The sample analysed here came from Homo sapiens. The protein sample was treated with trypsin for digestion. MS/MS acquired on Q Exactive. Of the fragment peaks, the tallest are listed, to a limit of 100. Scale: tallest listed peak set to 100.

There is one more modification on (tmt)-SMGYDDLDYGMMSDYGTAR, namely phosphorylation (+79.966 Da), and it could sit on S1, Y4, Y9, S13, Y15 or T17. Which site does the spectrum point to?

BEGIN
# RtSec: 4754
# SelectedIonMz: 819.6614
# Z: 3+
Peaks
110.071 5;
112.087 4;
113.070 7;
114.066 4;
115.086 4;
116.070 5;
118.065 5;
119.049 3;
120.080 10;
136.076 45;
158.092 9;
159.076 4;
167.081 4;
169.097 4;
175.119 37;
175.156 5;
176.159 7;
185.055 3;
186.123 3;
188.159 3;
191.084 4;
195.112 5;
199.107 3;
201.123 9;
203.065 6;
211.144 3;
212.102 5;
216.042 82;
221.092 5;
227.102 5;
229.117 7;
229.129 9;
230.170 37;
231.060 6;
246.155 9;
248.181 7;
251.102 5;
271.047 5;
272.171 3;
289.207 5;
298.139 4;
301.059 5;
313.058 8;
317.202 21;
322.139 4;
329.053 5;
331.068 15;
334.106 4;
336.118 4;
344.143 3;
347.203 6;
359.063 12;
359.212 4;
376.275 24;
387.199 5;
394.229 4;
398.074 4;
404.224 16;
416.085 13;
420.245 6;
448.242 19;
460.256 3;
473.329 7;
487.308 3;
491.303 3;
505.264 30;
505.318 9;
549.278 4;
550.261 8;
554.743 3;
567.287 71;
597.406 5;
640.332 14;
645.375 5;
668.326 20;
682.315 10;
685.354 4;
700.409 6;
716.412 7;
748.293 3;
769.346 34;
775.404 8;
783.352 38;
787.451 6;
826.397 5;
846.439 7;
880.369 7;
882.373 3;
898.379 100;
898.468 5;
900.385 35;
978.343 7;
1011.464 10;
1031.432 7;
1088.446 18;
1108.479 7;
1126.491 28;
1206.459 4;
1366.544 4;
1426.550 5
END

The site is Y9: (tmt)-SMGYDDLDY(ph)GMMSDYGTAR. Judged by y7 at 769.346, y8 at 900.385 and y10 at 1088.446, the fit is to Y9 and not to S13. Y9 fits b5 at 783.352, b6 at 898.379 and b8 at 1126.491; the alternative, Y4, fails to. The site that agrees with y5 at 567.287, y7 at 769.346 and y8 at 900.385 is Y9 and not Y15.

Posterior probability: 99%
Labelled peaks: 175.119 y1 +R | 246.155 y2 +A | 347.203 y3 +T | 404.224 y4 +G | 567.287 y5 +Y | 682.315 y6 +D | 769.346 y7 +S | 900.385 y8 +M | 1031.432 y9 +M | 1088.446 y10 +G | 317.202 b1 +(tmt)-S | 448.242 b2 +M | 505.264 b3 +G | 668.326 b4 +Y | 783.352 b5 +D | 898.379 b6 +D | 1011.464 b7 +L | 1126.491 b8 +D | 1426.550 b10 +Y(ph)G | 158.092 y1-17 | 229.129 y2-17 | 387.199 y4-17 | 549.278 y5-18 | 550.261 y5-17 | 882.373 y8-18 | 880.369 b6-18 | 1108.479 b8-18 | 289.207 a1 | 420.245 a2 | 640.332 a4 | 159.076 int(GT) | 185.055 int(SD-18) | 201.123 int(DL-28) | 203.065 int(SD) | 221.092 int(GY) | 229.117 int(DL) | 231.060 int(DD) | 301.059 int(Y(ph)G) | 322.139 int(YGT) | 331.068 int(DY(ph)-28) | 334.106 int(MSD) | 336.118 int(GYD) | 344.143 int(DDL) | 359.063 int(DY(ph)) | 416.085 int(DY(ph)G) | 112.087 immonium R-17 | 136.076 immonium Y | 216.042 immonium Y(ph) | 230.170 tag ion